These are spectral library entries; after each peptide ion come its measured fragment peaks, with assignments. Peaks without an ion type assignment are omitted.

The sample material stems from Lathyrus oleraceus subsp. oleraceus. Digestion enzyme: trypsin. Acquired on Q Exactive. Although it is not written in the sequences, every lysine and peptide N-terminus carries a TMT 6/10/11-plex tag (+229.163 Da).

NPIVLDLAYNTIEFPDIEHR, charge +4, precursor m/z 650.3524
[110.072,8] imm H
[120.081,21] imm F
[136.075,39] imm Y
[175.119,24] y1
[187.144,9] internal TI-CO
[198.087,7] internal NT-H2O
[201.123,15] internal LD-CO
[213.087,8] internal PD
[215.139,6] internal TI
[216.098,10] internal NT
[229.118,18] internal LD
[230.170,32] intact tag
[243.134,6] internal IE
[249.100,6] internal EH-H2O
[267.109,4] internal EH
[295.152,4] y2-NH3
[300.155,7] internal DLA
[312.178,28] y2
[316.218,12] a1
[326.170,4] internal PDI
[328.186,7] internal VLD
[342.202,5] internal LDL
[344.213,100] b1
[361.152,6] internal YNT-H2O
[379.161,6] internal YNT
[441.221,5] y3
[441.266,22] b2
[526.355,58] a3
[554.305,33] y4
[554.350,83] b3
[625.422,6] a4
[653.419,54] b4
[669.332,9] y5
[766.386,35] y6
[881.530,38] b6
[913.452,18] y7
[1024.486,6] y8-H2O
[1042.490,28] y8
How sure: secure

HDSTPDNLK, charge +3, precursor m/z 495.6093
[110.072,14] imm H
[184.118,6] b1(2+)
[230.170,100] intact tag
[241.632,6] b2(2+)
[276.143,8] b3-H2O(2+)
[285.148,7] b3(2+)
[339.233,5] a1
[367.229,17] b1
[376.275,49] y1
[482.255,38] b2
[489.361,20] y2
[551.280,7] b3-H2O
[569.288,19] b3
[603.403,9] y3
[642.342,10] a4
[670.335,7] b4
[701.404,9] y4-NH3
[718.428,7] y4
How sure: secure

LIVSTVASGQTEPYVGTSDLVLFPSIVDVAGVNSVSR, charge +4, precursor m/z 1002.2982
[120.081,41] imm F
[136.076,28] imm Y
[159.076,15] internal AS
[175.119,26] y1
[186.087,12] internal GQ
[201.124,14] internal TV
[229.118,12] internal DL
[230.170,33] intact tag
[233.128,38] internal PY-CO
[261.123,39] internal PY
[262.151,10] y2
[273.119,11] internal SGQ
[280.166,15] internal PSI-H2O
[298.176,17] internal PSI
[315.259,12] a1
[343.254,40] b1
[360.192,18] internal PYV
[397.245,10] internal PSIV
[456.339,48] b2
[512.274,15] internal PSIVD
[555.406,48] b3
[624.427,12] b4-H2O
[642.440,26] b4
[718.388,45] y7
[725.475,64] b5-H2O
[743.487,70] b5
[789.422,47] y8
[814.562,15] a6
[824.546,65] b6-H2O
[842.556,62] b6
[888.491,72] y9
[913.595,63] b7
[1000.624,27] b8
[1039.634,14] b9-H2O
[1102.588,44] y11
[1302.710,19] y13
[1399.751,100] y14
[1415.796,12] b12
[1546.818,37] y15
How sure: secure

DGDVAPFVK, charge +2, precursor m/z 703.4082
[120.081,2] imm F
[230.170,43] intact tag
[316.166,2] internal APF
[317.202,2] a1
[344.197,3] internal PFV
[345.197,15] b1
[374.224,2] a2
[376.276,37] y1
[402.219,3] b2
[475.345,20] y2
[517.246,100] b3
[588.320,7] a4
[616.314,32] b4
[622.413,5] y3
[659.356,7] a5
[669.340,2] b5-H2O
[687.351,35] b5
[694.401,2] p-H2O(2+)
[719.465,45] y4
[784.402,5] b6
[790.504,11] y5
[889.572,4] y6
[903.479,8] a7
[931.471,7] b7
[1030.543,3] b8
[1061.618,3] y8
[1405.802,31] p
How sure: secure

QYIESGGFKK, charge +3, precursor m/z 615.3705
[136.076,9] imm Y
[230.170,100] intact tag
[330.234,18] a1
[358.228,41] b1
[376.276,23] y1
[493.296,6] a2
[521.292,32] b2
[634.372,11] b3
[735.419,3] y9-NH3(2+)
[763.424,13] b4
[850.449,3] b5
[964.490,5] b7
[994.653,4] y5
[1081.675,23] y6
[1111.567,5] b8
[1210.717,26] y7
[1323.799,11] y8
[1486.854,22] y9
How sure: secure